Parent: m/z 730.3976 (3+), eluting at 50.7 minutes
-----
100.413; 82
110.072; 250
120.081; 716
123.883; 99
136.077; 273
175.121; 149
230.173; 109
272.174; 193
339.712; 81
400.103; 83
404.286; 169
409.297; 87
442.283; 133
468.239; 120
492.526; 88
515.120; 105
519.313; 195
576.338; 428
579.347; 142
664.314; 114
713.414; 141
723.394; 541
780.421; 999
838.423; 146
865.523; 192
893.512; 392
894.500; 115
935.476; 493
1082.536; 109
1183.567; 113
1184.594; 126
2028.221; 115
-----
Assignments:
y(1) 175.121
y(2) 272.174
y(4) 442.283
y(5) 579.347
y(8) 838.423
y(9) 935.476
y(9)^2 468.239
y(10) 1082.536
y(11) 1183.567
b(1) 404.286
b(2) 519.313
b(3) 576.338
b(4) 723.394
b(5) 780.421
b(6) 893.512
imm H 110.072
imm F 120.081
Interpretation: (+304.21)-VDGFGLLTFPDGSHGIPR
Probability correct: 99%
PTMs: a TMTpro tag on the N-terminus
Chemical formula: C94[13C]7H154N24[15N]2O28
Theoretical neutral mass: 2188.1601 Da
Intensity explained: 74%
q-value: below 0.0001
Protein match: MORN repeat-containing protein 4 (Morn4, Q6PGF2)
Location: 94-111
Organism: Mus musculus

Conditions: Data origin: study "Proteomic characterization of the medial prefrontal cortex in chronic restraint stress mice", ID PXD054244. Material from Mus musculus was analysed. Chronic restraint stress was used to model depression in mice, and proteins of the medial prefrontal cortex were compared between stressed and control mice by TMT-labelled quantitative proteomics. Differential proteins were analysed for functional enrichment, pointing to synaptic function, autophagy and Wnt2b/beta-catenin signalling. Sample conditions: material: medial prefrontal cortex. The digestion used trypsin. Instrument | Orbitrap Fusion Lumos.